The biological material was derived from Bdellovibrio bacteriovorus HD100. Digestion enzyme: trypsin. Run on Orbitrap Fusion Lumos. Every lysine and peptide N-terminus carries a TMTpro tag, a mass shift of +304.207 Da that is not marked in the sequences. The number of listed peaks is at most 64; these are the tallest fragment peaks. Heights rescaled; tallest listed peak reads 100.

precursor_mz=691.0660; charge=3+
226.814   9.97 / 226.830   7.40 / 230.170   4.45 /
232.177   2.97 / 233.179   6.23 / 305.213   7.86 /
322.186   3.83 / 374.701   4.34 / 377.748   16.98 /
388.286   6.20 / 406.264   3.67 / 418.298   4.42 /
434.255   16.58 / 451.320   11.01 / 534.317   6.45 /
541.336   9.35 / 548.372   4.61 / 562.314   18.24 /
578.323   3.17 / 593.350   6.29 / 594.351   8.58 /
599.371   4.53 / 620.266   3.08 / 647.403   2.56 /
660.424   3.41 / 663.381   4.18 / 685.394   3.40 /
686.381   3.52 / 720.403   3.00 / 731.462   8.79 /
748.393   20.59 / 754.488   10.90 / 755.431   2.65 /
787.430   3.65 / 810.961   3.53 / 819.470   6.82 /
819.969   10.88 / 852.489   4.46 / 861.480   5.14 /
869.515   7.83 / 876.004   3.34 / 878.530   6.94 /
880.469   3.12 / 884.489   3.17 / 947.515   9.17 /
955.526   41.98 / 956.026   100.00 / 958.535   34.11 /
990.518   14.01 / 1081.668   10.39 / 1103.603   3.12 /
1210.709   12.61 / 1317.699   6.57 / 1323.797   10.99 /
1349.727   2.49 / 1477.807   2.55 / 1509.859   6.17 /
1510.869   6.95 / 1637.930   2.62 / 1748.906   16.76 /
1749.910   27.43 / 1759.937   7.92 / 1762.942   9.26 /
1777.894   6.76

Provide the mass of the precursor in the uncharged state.
2070.176 Da, calculated as (m/z − 1.00728) × 3.

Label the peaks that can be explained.
* 322.186 = y2
* 754.488 = y3
* 377.748 = y3++
* 869.515 = y4
* 1081.668 = y6
* 541.336 = y6++
* 1210.709 = y7
* 1323.797 = y8
* 1509.859 = y9
* 1637.930 = y10
* 819.470 = y10++
* 434.255 = b1
* 562.314 = b2
* 748.393 = b3
* 861.480 = b4
* 990.518 = b5
* 1103.603 = b6
* 1317.699 = b8
* 852.489 = y4-NH3
* 810.961 = y10-NH3++
* 406.264 = a1
* 534.317 = a2
* 720.403 = a3
* 685.394 = parent-NH3+++
* 647.403 = int(VDK)
* 305.213 = whole tag
* 819.969 = y10++ isotope
* 1510.869 = y9 isotope

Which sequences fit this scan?
EQWLELVDKFR
Estimated confidence: 99%

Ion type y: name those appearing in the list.
y2, y3, y4, y6, y7, y8, y9 and y10.